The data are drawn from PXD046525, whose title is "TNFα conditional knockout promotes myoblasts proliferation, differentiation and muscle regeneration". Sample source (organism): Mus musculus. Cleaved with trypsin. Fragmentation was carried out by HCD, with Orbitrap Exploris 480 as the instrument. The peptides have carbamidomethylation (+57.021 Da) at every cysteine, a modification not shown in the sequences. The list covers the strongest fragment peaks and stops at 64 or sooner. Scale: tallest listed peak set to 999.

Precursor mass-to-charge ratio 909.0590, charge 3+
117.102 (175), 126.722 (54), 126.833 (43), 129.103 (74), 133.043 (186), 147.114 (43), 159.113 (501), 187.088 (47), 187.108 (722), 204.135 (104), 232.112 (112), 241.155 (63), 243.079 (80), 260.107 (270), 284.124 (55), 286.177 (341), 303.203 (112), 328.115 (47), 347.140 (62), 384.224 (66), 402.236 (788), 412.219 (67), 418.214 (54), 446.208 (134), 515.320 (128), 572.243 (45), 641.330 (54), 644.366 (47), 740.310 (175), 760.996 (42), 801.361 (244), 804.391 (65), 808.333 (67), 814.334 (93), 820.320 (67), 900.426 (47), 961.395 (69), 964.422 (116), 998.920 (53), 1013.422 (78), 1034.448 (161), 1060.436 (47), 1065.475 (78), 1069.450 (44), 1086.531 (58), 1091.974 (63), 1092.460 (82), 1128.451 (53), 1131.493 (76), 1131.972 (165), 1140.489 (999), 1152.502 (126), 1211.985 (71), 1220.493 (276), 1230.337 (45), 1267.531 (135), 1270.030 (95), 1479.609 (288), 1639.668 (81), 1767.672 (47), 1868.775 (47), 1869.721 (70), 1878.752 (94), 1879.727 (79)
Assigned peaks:
- y1 +K, 147.114
- y2 +G, 204.135
- y4 +PT, 402.236
- y5 +L, 515.320
- y6 +E, 644.366
- y7 +C, 804.391
- y8 +C, 964.422
- y9 +T, 1065.475
- y10 +S, 1152.502
- y11 +D, 1267.531
- y13 +PD, 1479.609
- y13²⁺, 740.310
- y14 +C, 1639.668
- y14²⁺, 820.320
- y15 +Q, 1767.672
- y16 +T, 1868.775
- y17²⁺ +K, 998.920
- y18²⁺ +A, 1034.448
- y19²⁺ +D, 1091.974
- y20²⁺ +P, 1140.489
- y21²⁺ +C, 1220.493
- y22²⁺ +V, 1270.030
- b2 +SV, 187.108
- b3 +V, 286.177
- b4 +C, 446.208
- b10, 1086.531
- b17²⁺, 961.395
- y1-H2O, 129.103
- y4-H2O, 384.224
- y20-H2O²⁺, 1131.493
- y20-NH3²⁺, 1131.972
- y21-NH3²⁺, 1211.985
- a2, 159.113
- a4, 418.214
- int VC-CO, 232.112
- int VC, 260.107
- int PDA, 284.124
- int PDD, 328.115
- int PDAK, 412.219
- int PDAKTQ, 641.330
- imm(C(cam)), 133.043
Proposed peptide: SVVCPDAKTQCPDDSTCCELPTGK [99%]
Mods: only the fixed ones; Theoretical neutral mass: 2724.1499 Da; Mass error: +1.9 ppm; Share of listed intensity explained: 80%; From protein: Progranulin (Grn, P28798); Observed mass: 2724.155 Da; Specificity: one end was not made by the enzyme; Residues the ladder does not order: S1-V2, P12-D13, P21-T22